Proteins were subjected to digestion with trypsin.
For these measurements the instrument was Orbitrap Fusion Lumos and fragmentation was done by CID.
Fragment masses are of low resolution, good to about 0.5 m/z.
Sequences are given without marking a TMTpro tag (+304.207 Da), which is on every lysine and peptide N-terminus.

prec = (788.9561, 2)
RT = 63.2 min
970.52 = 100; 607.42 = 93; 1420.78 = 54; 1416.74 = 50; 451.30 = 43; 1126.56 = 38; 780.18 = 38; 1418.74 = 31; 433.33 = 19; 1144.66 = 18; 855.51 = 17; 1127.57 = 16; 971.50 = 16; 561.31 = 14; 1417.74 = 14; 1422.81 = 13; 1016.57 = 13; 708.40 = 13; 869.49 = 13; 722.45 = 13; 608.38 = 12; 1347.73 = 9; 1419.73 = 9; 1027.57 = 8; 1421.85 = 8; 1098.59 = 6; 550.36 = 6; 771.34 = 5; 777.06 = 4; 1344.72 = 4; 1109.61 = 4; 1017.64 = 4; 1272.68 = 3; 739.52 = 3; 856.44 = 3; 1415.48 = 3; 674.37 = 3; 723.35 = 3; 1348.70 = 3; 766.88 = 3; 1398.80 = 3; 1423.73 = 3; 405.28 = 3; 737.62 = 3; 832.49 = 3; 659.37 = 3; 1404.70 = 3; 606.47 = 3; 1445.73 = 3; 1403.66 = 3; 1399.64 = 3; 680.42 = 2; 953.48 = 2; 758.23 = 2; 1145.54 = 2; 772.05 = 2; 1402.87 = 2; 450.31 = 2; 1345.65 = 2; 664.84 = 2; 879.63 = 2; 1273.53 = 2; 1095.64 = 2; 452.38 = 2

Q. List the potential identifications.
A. QQFFDGVK
Reliability: 0.99
Lower-ranked matches: nothing close

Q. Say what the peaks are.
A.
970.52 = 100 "b_5"; 607.42 = 93 "y_3"; 1420.78 = 54 "unknown"; 1416.74 = 50 "unknown"; 451.30 = 43 "y_1"; 1126.56 = 38 "b_7"; 780.18 = 38 "precursor-H2O++"; 1418.74 = 31 "unknown"; 433.33 = 19 "b_1"; 1144.66 = 18 "y_7"; 855.51 = 17 "b_4"; 1127.57 = 16 "unknown"; 971.50 = 16 "b_5 isotope"; 561.31 = 14 "b_2"; 1417.74 = 14 "unknown"; 1422.81 = 13 "unknown"; 1016.57 = 13 "y_6"; 708.40 = 13 "b_3"; 869.49 = 13 "y_5"; 722.45 = 13 "y_4"; 608.38 = 12 "y_3 isotope"; 1347.73 = 9 "unknown"; 1419.73 = 9 "unknown"; 1027.57 = 8 "b_6"; 1421.85 = 8 "unknown"; 1098.59 = 6 "a_7"; 550.36 = 6 "y_2"; 771.34 = 5 "unknown"; 777.06 = 4 "unknown"; 1344.72 = 4 "unknown"; 1109.61 = 4 "b_7-NH3"; 1017.64 = 4 "y_6 isotope"; 1272.68 = 3 "unknown"; 739.52 = 3 "unknown"; 856.44 = 3 "b_4 isotope"; 1415.48 = 3 "unknown"; 674.37 = 3 "unknown"; 723.35 = 3 "y_4 isotope"; 1348.70 = 3 "unknown"; 766.88 = 3 "unknown"; 1398.80 = 3 "unknown"; 1423.73 = 3 "unknown"; 405.28 = 3 "a_1"; 737.62 = 3 "unknown"; 832.49 = 3 "unknown"; 659.37 = 3 "unknown"; 1404.70 = 3 "unknown"; 606.47 = 3 "unknown"; 1445.73 = 3 "unknown"; 1403.66 = 3 "unknown"; 1399.64 = 3 "unknown"; 680.42 = 2 "a_3"; 953.48 = 2 "b_5-NH3"; 758.23 = 2 "unknown"; 1145.54 = 2 "y_7 isotope"; 772.05 = 2 "unknown"; 1402.87 = 2 "unknown"; 450.31 = 2 "unknown"; 1345.65 = 2 "unknown"; 664.84 = 2 "unknown"; 879.63 = 2 "unknown"; 1273.53 = 2 "unknown"; 1095.64 = 2 "unknown"; 452.38 = 2 "y_1 isotope"

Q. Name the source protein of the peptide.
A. Protein 4.1 homolog (cora, Q9V8R9), residues 1380 to 1387.

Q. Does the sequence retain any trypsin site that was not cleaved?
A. It has none.

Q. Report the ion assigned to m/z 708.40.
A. The peak at m/z 708.40 is b_3: the first 3 residues (QQF), charge 1+.

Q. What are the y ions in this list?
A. y1, y2, y3, y4, y5, y6 and y7.